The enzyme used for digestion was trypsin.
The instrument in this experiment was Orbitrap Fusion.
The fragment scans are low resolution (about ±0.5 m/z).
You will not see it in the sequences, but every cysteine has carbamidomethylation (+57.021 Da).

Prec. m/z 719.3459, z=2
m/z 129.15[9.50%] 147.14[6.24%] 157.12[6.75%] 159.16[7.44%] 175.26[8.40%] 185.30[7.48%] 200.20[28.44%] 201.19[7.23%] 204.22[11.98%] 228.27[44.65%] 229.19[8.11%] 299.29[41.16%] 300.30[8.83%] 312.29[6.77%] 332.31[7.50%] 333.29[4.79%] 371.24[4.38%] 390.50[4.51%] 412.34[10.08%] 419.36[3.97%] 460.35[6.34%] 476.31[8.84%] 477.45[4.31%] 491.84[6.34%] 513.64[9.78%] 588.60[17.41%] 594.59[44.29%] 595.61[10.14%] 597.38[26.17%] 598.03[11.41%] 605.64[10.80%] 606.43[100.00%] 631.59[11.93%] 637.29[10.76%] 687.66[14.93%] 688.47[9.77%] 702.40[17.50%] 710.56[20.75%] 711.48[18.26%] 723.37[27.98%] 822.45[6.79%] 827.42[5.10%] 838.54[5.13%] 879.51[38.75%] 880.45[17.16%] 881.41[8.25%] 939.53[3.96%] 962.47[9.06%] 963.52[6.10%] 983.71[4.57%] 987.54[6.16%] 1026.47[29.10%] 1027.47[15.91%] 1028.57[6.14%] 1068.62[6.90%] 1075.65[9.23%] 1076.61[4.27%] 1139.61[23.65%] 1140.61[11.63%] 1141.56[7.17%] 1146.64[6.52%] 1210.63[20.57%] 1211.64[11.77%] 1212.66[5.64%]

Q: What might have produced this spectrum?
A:
* NLALM(+15.99)GVSCGSQGK, probability 99%

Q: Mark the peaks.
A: y1-18 at 129.15, y1 at 147.14, a2 at 200.20, y2 at 204.22, b2 at 228.27, b3 at 299.29, y3 at 332.31, b4 at 412.34, y4 at 419.36, y5 at 476.31, prec-18^2 at 710.56, y7 at 723.37, y8 at 822.45, y9 at 879.51, y9+i at 880.45, b9 at 962.47, b9+i at 963.52, y10 at 1026.47, y10+i at 1027.47, y11 at 1139.61, y11+i at 1140.61, y12 at 1210.63, y12+i at 1211.64

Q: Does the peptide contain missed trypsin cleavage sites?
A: No missed sites.